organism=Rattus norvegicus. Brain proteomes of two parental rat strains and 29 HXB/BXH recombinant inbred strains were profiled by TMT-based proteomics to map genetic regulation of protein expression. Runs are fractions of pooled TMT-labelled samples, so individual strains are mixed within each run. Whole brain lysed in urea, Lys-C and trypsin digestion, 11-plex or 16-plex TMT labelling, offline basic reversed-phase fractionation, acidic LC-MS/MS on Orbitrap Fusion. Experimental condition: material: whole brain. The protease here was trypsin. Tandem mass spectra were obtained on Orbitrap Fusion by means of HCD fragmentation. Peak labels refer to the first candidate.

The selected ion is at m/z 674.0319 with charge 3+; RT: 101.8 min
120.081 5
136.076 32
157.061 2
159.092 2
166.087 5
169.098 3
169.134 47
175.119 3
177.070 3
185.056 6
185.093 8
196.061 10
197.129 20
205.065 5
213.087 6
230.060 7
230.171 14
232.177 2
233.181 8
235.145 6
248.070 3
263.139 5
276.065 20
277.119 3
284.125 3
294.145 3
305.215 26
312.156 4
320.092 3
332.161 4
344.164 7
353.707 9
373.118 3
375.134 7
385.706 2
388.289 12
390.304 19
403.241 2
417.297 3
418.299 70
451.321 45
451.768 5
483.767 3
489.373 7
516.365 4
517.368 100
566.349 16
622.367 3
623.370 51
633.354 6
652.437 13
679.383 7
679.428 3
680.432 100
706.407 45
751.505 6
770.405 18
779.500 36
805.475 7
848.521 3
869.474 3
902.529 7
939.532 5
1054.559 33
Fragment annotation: immonium Y (136.08); int PV-CO (169.13); int M(ox)G-CO (177.07); int DP-CO (185.09); int PV (197.13); int M(ox)G (205.07); int DP (213.09); int VY-CO (235.15); int C(cam)D-CO (248.07); int VY (263.14); int C(cam)D (276.07); cleaved tag (305.22); int DPV (312.16); int M(ox)GD (320.09); int PVM(ox) (344.16); y4-CH4SO++ (353.71); int C(cam)DP (373.12); int VC(cam)D (375.13); y4++ (385.71); a1+ (390.30); b1+ (418.30); y1+ (451.32); y6-CH4SO++ (451.77); y6++ (483.77); a2+ (489.37); b2+ (517.37); y2+ (566.35); y3+ (623.37); a3+ (652.44); b3+ (680.43); y4-CH4SO+ (706.41); a4+ (751.51); y4+ (770.41); b4+ (779.50); y5-CH4SO+ (805.48); y5+ (869.47); y6-CH4SO+ (902.53); b5+ (939.53); b6+ (1054.56)
Proposed peptide: (tmtpro)-LVYVC(cam)DPVM(ox)GDK(tmtpro) (prob. 0.99)
PTMs: a TMTpro tag on the N-terminus, carbamidomethylation on C5, oxidation on M9 and a TMTpro tag on K12
Elemental formula: C77[13C]14H148N16[15N]4O26S2
Calculated mass: 2019.0666 Da
Precursor mass error: +3.6 ppm
Intensity explained: 87%
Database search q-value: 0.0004
Protein: Pyridoxal kinase (Pdxk, O35331)
Residues: 108-119
Order not fixed by the main ion series: none